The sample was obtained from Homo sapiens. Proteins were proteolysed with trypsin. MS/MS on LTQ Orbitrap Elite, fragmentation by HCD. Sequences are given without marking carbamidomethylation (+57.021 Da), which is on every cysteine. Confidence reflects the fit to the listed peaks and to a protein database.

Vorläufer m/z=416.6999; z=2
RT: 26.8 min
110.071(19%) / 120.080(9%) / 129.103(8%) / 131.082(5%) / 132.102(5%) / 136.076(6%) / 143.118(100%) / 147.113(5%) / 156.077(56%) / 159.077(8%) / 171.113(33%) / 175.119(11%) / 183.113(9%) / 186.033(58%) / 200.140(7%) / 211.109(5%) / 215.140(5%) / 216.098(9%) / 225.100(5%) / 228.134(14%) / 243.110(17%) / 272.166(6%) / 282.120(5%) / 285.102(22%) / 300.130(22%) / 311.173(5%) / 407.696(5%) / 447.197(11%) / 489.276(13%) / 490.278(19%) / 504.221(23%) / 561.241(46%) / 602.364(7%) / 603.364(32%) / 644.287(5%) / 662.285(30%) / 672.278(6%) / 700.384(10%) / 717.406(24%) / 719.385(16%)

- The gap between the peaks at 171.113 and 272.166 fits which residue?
  Delta = 101.053; match: threonine (T) (residue mass 101.048).

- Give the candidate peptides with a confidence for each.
  GLTGGFGSH
Confidence in the match: confident, 99%

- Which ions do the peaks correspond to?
  110.071 imm H | 120.080 imm F | 131.082 internal TG-CO | 143.118 a2 | 156.077 y1 | 159.077 internal TG | 171.113 b2 | 215.140 internal LT | 216.098 internal TGG | 225.100 y2-H2O | 243.110 y2 | 272.166 b3 | 282.120 y3-H2O | 300.130 y3 | 311.173 b4-H2O | 407.696 p-H2O^2 | 447.197 y4 | 504.221 y5 | 561.241 y6 | 644.287 y7-H2O | 662.285 y7

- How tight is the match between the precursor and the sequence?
  Using the theoretical m/z of 416.7010, one obtains an error of -2.7 ppm.

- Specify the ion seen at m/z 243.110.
  mz=243.110; ion=y2; description=the last 2 residues (SH), charge 1+